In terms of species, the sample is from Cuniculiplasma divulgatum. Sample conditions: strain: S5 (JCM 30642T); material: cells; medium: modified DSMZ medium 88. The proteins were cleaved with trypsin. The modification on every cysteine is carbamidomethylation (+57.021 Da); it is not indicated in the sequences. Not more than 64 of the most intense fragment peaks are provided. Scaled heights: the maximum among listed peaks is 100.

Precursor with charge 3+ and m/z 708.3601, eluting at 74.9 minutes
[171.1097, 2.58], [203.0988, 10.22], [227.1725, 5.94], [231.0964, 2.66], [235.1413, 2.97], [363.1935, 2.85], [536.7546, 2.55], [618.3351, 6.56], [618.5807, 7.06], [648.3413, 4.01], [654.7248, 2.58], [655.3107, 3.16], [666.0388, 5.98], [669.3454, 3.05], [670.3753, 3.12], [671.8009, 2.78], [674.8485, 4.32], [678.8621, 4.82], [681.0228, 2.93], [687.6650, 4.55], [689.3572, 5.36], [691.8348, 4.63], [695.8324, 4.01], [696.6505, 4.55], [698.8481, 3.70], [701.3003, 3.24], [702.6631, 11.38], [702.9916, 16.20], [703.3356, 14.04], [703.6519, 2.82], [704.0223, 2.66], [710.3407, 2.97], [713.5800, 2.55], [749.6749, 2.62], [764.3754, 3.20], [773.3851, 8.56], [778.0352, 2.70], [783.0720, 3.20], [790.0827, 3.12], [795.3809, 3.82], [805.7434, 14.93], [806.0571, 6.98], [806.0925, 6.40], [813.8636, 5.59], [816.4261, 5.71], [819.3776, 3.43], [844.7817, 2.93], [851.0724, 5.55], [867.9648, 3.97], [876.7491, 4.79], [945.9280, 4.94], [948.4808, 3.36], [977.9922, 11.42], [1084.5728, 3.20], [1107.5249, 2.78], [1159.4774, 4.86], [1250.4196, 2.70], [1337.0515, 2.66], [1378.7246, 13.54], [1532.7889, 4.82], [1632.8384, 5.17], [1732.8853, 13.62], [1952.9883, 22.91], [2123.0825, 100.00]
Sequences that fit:
  GIGYTVNDVLQMVDKDSLR, probability 0.90
Mods: none
Precursor error: -6.8 ppm
Intensity explained: 35%
Cleavages seen: 6 of 18
Source protein: Methionine--tRNA ligase (metG, A0A1N5SGL3)
Protein's organism: Cuniculiplasma divulgatum
Observed mass: 2122.058 Da
Residues the ladder does not order: N7-R19
What each peak is: 1532.79 [y13], 816.43 [y14²⁺ +V], 1732.89 [y15 +T], 948.48 [y16²⁺ +Y], 1952.99 [y17 +G], 689.36 [y18³⁺ +I], 171.11 [b2 +GI], 2123.08 [precursor]